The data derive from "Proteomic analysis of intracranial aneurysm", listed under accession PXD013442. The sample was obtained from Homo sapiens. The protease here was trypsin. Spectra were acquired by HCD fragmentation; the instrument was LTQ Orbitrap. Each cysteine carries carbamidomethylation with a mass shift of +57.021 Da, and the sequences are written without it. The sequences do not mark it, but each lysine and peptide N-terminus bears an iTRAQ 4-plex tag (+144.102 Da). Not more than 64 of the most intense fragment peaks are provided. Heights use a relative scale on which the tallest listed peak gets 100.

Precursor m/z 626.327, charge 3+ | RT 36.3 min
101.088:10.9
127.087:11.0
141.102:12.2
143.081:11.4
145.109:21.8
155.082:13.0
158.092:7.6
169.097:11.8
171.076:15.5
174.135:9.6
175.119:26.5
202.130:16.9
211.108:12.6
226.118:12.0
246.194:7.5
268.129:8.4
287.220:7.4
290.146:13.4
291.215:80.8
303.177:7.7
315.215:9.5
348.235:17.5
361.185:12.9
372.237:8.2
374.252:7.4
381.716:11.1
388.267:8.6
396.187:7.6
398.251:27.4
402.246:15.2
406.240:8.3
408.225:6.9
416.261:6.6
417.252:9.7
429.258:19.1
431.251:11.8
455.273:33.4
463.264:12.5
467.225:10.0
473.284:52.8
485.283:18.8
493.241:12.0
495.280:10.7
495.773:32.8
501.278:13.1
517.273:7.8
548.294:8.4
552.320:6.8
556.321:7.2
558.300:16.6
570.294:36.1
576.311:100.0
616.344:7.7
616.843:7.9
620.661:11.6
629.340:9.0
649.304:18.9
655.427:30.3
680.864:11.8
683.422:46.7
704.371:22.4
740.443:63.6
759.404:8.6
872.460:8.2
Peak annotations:
- 175.119: y1
- 290.146: y2
- 517.273: y4
- 463.264: y10^3+
- 361.185: b2
- 381.716: b4^2+
- 431.251: b5^2+
- 495.773: b6^2+
- 552.320: b7^2+
- 616.344: b8^2+
- 680.864: b9^2+
- 158.092: y1-NH3
- 620.661: p-NH3^3+
- 145.109: tag ion
- 616.843: b8^2+ iso1
Proposed peptides:
  TN[+0.9840]EKVELQELNDR [75%]
  none of these [25%]
Observed mass: 1875.959 Da